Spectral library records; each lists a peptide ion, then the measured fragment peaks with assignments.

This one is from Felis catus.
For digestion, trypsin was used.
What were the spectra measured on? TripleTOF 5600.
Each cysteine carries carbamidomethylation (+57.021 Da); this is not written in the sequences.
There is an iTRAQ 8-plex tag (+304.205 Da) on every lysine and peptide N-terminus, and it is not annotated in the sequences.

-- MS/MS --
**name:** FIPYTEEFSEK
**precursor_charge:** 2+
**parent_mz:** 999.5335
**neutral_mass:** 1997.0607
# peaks
139.087 (rel. int. 8) 141.094 (rel. int. 7) 143.102 (rel. int. 4) 143.112 (rel. int. 7) 145.106 (rel. int. 15)
147.111 (rel. int. 8) 149.114 (rel. int. 5) 159.100 (rel. int. 5) 161.111 (rel. int. 3) 163.110 (rel. int. 3)
195.085 (rel. int. 4) 201.184 (rel. int. 18) 203.186 (rel. int. 11) 205.190 (rel. int. 7) 219.193 (rel. int. 15)
221.194 (rel. int. 6) 223.200 (rel. int. 7) 233.128 (rel. int. 4) 251.139 (rel. int. 3) 304.222 (rel. int. 4)
305.209 (rel. int. 19)(whole tag) 344.165 (rel. int. 4) 404.286 (rel. int. 5) 424.272 (rel. int. 5) 424.289 (rel. int. 13)(a1+)
451.315 (rel. int. 23)(y1+) 451.339 (rel. int. 5) 452.254 (rel. int. 22) 452.279 (rel. int. 100)(b1+) 453.266 (rel. int. 5)
491.230 (rel. int. 5) 537.366 (rel. int. 13)(a2+) 537.385 (rel. int. 11) 565.339 (rel. int. 23) 565.365 (rel. int. 80)(b2+)
580.359 (rel. int. 5)(y2+) 602.239 (rel. int. 4) 620.258 (rel. int. 7)(int(PYTEE)) 667.375 (rel. int. 7) 667.406 (rel. int. 6)
695.331 (rel. int. 4) 814.436 (rel. int. 5) 814.458 (rel. int. 4)(y4+) 814.491 (rel. int. 5) 896.376 (rel. int. 5)
943.491 (rel. int. 8)(y5+) 1002.607 (rel. int. 5) 1082.464 (rel. int. 5) 1129.501 (rel. int. 4) 1129.534 (rel. int. 4)
1173.596 (rel. int. 6)(y7+) 1195.581 (rel. int. 5) 1197.525 (rel. int. 4) 1215.547 (rel. int. 6) 1415.719 (rel. int. 4)(y9-H2O+)
1416.743 (rel. int. 4) 1433.657 (rel. int. 16) 1433.696 (rel. int. 27)(y9+) 1433.742 (rel. int. 12) 1433.784 (rel. int. 5)
1434.680 (rel. int. 17) 1434.719 (rel. int. 24) 1434.763 (rel. int. 13) 1498.855 (rel. int. 14)
Confidence: secure, 99%

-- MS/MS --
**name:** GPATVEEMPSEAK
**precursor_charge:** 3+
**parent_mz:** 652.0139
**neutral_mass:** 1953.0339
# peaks
104.054 (rel. int. 17)(immonium M) 136.078 (rel. int. 25) 141.099 (rel. int. 16) 143.105 (rel. int. 45) 145.104 (rel. int. 25)
147.107 (rel. int. 16) 157.096 (rel. int. 19) 157.107 (rel. int. 16) 158.082 (rel. int. 29) 162.095 (rel. int. 36)
167.083 (rel. int. 19) 175.118 (rel. int. 16) 185.095 (rel. int. 23) 201.183 (rel. int. 44) 203.184 (rel. int. 25)
205.191 (rel. int. 43) 219.194 (rel. int. 32) 221.197 (rel. int. 27) 223.203 (rel. int. 25) 229.122 (rel. int. 19)
235.107 (rel. int. 22) 296.117 (rel. int. 17) 305.211 (rel. int. 35)(whole tag) 314.149 (rel. int. 21) 316.194 (rel. int. 16)
319.176 (rel. int. 23) 362.223 (rel. int. 44) 362.241 (rel. int. 36)(b1+) 406.250 (rel. int. 20) 434.262 (rel. int. 16)
451.290 (rel. int. 19) 451.309 (rel. int. 70) 451.323 (rel. int. 34)(y1+) 509.230 (rel. int. 16) 522.331 (rel. int. 22)
522.355 (rel. int. 58)(y2+) 530.314 (rel. int. 28) 530.331 (rel. int. 37)(b3+) 613.359 (rel. int. 64) 613.360 (rel. int. 20)(b4-H2O+)
631.359 (rel. int. 59)(b4+) 631.384 (rel. int. 32) 633.364 (rel. int. 17) 677.397 (rel. int. 25) 712.428 (rel. int. 19)(b5-H2O+)
712.440 (rel. int. 23) 720.395 (rel. int. 20) 730.422 (rel. int. 58) 730.454 (rel. int. 34)(b5+) 738.420 (rel. int. 49)(y4+)
817.461 (rel. int. 18)(y5-H2O+) 835.447 (rel. int. 30) 835.477 (rel. int. 86) 835.482 (rel. int. 30)(y5+) 835.494 (rel. int. 16)
835.504 (rel. int. 16) 859.472 (rel. int. 100)(b6+) 859.530 (rel. int. 25) 860.502 (rel. int. 16) 960.495 (rel. int. 19)
966.505 (rel. int. 16)(y6+) 988.488 (rel. int. 59) 988.522 (rel. int. 36)(b7+) 988.548 (rel. int. 77)
Confidence: secure, 99%

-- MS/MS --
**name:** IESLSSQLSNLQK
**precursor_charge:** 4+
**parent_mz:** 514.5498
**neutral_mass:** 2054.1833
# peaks
101.072 (rel. int. 12) 102.056 (rel. int. 6) 129.066 (rel. int. 5) 139.087 (rel. int. 14) 141.094 (rel. int. 10)
143.106 (rel. int. 21) 145.105 (rel. int. 21) 147.111 (rel. int. 10) 149.117 (rel. int. 10) 157.062 (rel. int. 7)
173.129 (rel. int. 12) 181.061 (rel. int. 10) 183.113 (rel. int. 6) 199.072 (rel. int. 9) 201.125 (rel. int. 12)
201.184 (rel. int. 28) 202.082 (rel. int. 10)(int(SN)) 203.185 (rel. int. 17) 205.191 (rel. int. 16) 216.099 (rel. int. 20)
219.194 (rel. int. 20) 221.195 (rel. int. 11) 223.201 (rel. int. 12) 225.125 (rel. int. 5) 242.150 (rel. int. 9)(int(QL))
270.146 (rel. int. 11) 285.121 (rel. int. 6) 294.145 (rel. int. 6) 303.132 (rel. int. 8) 304.227 (rel. int. 6)
305.210 (rel. int. 35)(whole tag) 305.212 (rel. int. 13) 312.158 (rel. int. 8) 315.166 (rel. int. 10)(int(LSN)) 381.178 (rel. int. 6)
390.297 (rel. int. 11)(a1+) 418.294 (rel. int. 75)(b1+) 436.250 (rel. int. 12) 451.315 (rel. int. 100)(y1+) 519.339 (rel. int. 7)(a2+)
547.335 (rel. int. 61)(b2+) 548.322 (rel. int. 9) 561.359 (rel. int. 7) 561.364 (rel. int. 6)(y2-H2O+) 562.343 (rel. int. 41)(y2-NH3+)
579.371 (rel. int. 32)(y2+) 606.351 (rel. int. 22) 616.360 (rel. int. 61)(b3-H2O+) 617.343 (rel. int. 8) 634.366 (rel. int. 56)(b3+)
635.355 (rel. int. 10) 692.450 (rel. int. 17)(y3+) 719.439 (rel. int. 18) 729.441 (rel. int. 13)(b4-H2O+) 747.451 (rel. int. 21)(b4+)
790.474 (rel. int. 12) 806.504 (rel. int. 6)(y4+) 816.470 (rel. int. 8)(b5-H2O+) 834.458 (rel. int. 5) 834.492 (rel. int. 8)(b5+)
893.516 (rel. int. 12)(y5+) 903.490 (rel. int. 5)(b6-H2O+) 1031.567 (rel. int. 7)(b7-H2O+) 1049.561 (rel. int. 6)(b7+)
Confidence: secure, 99%

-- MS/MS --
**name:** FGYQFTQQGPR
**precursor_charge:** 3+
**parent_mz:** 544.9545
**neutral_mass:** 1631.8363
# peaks
101.074 (rel. int. 11) 136.077 (rel. int. 100)(immonium Y) 139.088 (rel. int. 7) 141.095 (rel. int. 8) 143.105 (rel. int. 15)
145.101 (rel. int. 13) 145.112 (rel. int. 8) 147.112 (rel. int. 8) 149.117 (rel. int. 7) 158.093 (rel. int. 7)(y1-NH3+)
175.120 (rel. int. 19)(y1+) 183.114 (rel. int. 5) 186.091 (rel. int. 8) 193.098 (rel. int. 12) 201.185 (rel. int. 14)
203.186 (rel. int. 10) 205.193 (rel. int. 9) 212.141 (rel. int. 7) 219.195 (rel. int. 8) 221.197 (rel. int. 7)
223.204 (rel. int. 6) 230.124 (rel. int. 7) 231.115 (rel. int. 8) 255.146 (rel. int. 17)(y2-NH3+) 272.174 (rel. int. 11)(y2+)
304.229 (rel. int. 6) 305.213 (rel. int. 27)(whole tag) 312.168 (rel. int. 15)(y3-NH3+) 329.194 (rel. int. 20)(y3+) 359.174 (rel. int. 7)
376.249 (rel. int. 7) 424.280 (rel. int. 14)(a1+) 440.229 (rel. int. 13)(y4-NH3+) 451.319 (rel. int. 12) 452.279 (rel. int. 52)(b1+)
457.255 (rel. int. 21)(y4+) 475.274 (rel. int. 6) 477.153 (rel. int. 7) 491.291 (rel. int. 14)(b2-H2O+) 493.286 (rel. int. 7)
505.289 (rel. int. 8) 509.301 (rel. int. 94)(b2+) 510.289 (rel. int. 7) 510.323 (rel. int. 6) 543.329 (rel. int. 16)
562.328 (rel. int. 24) 568.283 (rel. int. 14)(y5-NH3+) 585.311 (rel. int. 31)(y5+) 644.367 (rel. int. 28)(a3+) 672.334 (rel. int. 5)
672.365 (rel. int. 25)(b3+) 675.414 (rel. int. 7) 686.342 (rel. int. 22) 686.365 (rel. int. 32)(y6+) 689.391 (rel. int. 10)
744.401 (rel. int. 6) 800.387 (rel. int. 8) 800.428 (rel. int. 23)(b4+) 833.411 (rel. int. 27) 833.435 (rel. int. 22)(y7+)
834.452 (rel. int. 6) 835.441 (rel. int. 13) 944.428 (rel. int. 6) 944.459 (rel. int. 8)(y8-NH3+)
Confidence: probable, 90%